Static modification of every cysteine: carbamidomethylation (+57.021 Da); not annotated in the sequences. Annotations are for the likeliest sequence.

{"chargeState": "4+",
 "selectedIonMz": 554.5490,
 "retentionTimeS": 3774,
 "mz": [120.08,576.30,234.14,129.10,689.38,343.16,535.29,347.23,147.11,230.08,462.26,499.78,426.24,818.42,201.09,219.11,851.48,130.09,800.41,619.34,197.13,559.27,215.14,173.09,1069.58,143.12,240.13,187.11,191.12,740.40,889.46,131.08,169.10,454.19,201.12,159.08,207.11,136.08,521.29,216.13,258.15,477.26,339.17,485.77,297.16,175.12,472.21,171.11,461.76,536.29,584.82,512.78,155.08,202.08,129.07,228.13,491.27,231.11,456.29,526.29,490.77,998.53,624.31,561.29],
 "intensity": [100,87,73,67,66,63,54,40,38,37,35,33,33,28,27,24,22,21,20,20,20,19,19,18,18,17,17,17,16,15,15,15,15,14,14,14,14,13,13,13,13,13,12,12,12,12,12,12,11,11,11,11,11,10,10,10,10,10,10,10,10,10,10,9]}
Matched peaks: {"147.11": "y1 +K", "234.14": "y2 +S", "347.23": "y3 +L", "462.26": "y4 +D", "576.30": "y5 +N", "689.38": "y6 +I", "818.42": "y7 +E", "889.46": "y8 +A", "851.48": "b8", "426.24": "b8++", "998.53": "b9 +F", "499.78": "b9++", "1069.58": "b10 +A", "535.29": "b10++", "584.82": "b11++ +V", "129.10": "y1-H2O", "130.09": "y1-NH3", "216.13": "y2-H2O", "559.27": "y5-NH3", "800.41": "y7-H2O", "491.27": "b5-H2O", "297.16": "b6-NH3++", "490.77": "b9-H2O++", "526.29": "b10-H2O++", "619.34": "b12-H2O++", "131.08": "int. SA-CO", "143.12": "int. AV-CO", "159.08": "int. SA", "169.10": "int. VS-H2O", "171.11": "int. AV", "173.09": "int. AE-CO", "187.11": "int. VS", "191.12": "int. FA-CO", "197.13": "int. TI-H2O", "201.09": "int. AE", "201.12": "int. LS", "202.08": "int. ND-CO", "215.14": "int. TI", "219.11": "int. FA", "228.13": "int. IN", "230.08": "int. ND", "240.13": "int. AVS-H2O", "258.15": "int. AVS", "343.16": "int. IND", "472.21": "int. EIND", "120.08": "immonium F"}
Shortlist:
1. VKHGSTIQFAVSAAEINDLSK, probability 99%
Mods: none
Formula: C97H159N27O32
Theoretical neutral mass: 2214.1644 Da
Mass error: +1.1 ppm
Bond coverage: 12 of 20
Source protein: Uncharacterized protein (TDE_0843, Q73PF6)
Residues: 293-313
Taxon: Treponema denticola

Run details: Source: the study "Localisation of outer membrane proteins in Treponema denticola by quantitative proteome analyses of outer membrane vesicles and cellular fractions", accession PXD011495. Origin (species): Treponema denticola ATCC 35405. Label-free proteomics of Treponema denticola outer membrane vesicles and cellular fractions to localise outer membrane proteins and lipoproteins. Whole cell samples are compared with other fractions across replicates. Sample details: strain: ATCC 35405. The proteins underwent trypsin digestion. Tandem mass spectra were obtained on Q Exactive.